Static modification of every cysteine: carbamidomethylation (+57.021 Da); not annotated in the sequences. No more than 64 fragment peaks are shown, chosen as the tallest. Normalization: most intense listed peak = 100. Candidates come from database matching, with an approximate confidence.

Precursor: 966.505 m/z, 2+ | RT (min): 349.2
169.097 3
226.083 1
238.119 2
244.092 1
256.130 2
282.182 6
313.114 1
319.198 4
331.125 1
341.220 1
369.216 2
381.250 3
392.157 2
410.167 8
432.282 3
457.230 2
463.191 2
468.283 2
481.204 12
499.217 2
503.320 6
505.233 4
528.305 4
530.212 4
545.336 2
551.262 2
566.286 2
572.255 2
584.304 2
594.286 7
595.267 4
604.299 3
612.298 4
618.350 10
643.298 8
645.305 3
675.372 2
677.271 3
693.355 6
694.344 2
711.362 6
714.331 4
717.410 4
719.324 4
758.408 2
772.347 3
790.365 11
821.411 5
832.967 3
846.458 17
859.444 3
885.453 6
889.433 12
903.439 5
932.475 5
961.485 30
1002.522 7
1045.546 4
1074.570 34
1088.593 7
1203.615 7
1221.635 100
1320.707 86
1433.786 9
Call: ENSPAIVFIDEVDAIATK [confident, 99%]
Molecular formula: C86H138N20O30; Share of listed intensity explained: 76%; Backbone bonds with an ion: 13 of 17; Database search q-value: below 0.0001; Precursor neutral mass: 1930.995 Da; Stretches of unproven order: E1-N2, P4-A5, A16-K18
Peaks accounted for:
- 169.10: PA internal
- 226.08: b2-18
- 238.12: SPA-18 internal
- 244.09: b2
- 256.13: SPA internal
- 282.18: PAI internal
- 313.11: b3-18
- 319.20: y3
- 331.13: b3
- 369.22: SPAI internal
- 381.25: PAIV internal
- 410.17: b4-18
- 432.28: y4
- 457.23: IDEV internal
- 481.20: b5-18
- 499.22: b5
- 503.32: y5
- 505.23: FIDE internal
- 584.30: a6
- 594.29: b6-18
- 595.27: b6-17
- 612.30: b6
- 618.35: y6
- 693.36: b7-18
- 694.34: b7-17
- 711.36: b7
- 717.41: y7
- 846.46: y8
- 961.49: y9
- 1074.57: y10
- 1203.62: y11-18
- 1221.64: y11
- 1320.71: y12
- 1433.79: y13

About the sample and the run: Organisms in this study: Homo sapiens and Toxoplasma gondii RH. The sample: strain: RH AP2XII-1 mAID / AP2XI-2 mAID; material: infected human foreskin fibroblast cells; genotype: AP2XII-1 and AP2XI-2 conditional double knockdown (auxin-inducible degron); treatment: indole-3-acetic acid (AP2 depletion); time: 48 h; medium: DMEM with 10% fetal bovine serum. Enzymatic digestion was performed using trypsin. MS used: Q Exactive HF.